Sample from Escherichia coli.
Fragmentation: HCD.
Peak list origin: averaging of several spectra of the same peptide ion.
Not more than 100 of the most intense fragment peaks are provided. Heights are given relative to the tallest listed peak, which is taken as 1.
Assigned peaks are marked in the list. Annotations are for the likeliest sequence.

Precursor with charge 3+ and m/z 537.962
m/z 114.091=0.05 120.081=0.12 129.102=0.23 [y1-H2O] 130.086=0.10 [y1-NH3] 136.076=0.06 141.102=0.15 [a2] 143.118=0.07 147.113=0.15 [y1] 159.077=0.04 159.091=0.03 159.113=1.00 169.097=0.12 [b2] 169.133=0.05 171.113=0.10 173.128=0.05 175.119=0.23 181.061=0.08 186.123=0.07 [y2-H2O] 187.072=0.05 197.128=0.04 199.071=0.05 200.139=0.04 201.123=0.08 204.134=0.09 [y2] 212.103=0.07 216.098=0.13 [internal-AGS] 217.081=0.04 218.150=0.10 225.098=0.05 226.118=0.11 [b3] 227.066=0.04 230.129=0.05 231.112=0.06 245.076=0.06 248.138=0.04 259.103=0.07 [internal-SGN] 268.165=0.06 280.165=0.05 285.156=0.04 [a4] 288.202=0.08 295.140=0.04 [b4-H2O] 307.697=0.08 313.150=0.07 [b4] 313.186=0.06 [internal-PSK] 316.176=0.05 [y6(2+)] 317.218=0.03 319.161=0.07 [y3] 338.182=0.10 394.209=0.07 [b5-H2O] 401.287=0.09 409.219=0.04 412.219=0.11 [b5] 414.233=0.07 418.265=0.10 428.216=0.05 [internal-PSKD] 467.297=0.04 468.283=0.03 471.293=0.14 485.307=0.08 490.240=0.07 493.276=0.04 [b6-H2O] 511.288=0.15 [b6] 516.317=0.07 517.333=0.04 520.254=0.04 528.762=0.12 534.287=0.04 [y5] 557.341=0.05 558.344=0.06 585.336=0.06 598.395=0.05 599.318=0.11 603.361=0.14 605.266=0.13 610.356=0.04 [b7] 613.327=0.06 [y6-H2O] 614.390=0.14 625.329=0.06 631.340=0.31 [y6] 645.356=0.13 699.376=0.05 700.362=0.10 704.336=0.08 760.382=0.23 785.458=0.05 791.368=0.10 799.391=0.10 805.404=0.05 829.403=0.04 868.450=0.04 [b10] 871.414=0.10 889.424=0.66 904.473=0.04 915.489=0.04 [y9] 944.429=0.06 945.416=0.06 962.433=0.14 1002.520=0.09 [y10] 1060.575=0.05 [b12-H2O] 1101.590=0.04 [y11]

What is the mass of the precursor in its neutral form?
Computed: 1610.864 Da. Method: (m/z − 1.00728) × 3.

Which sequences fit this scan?
PAGSVVVSGNLPSKDGK
Reliability: 0.99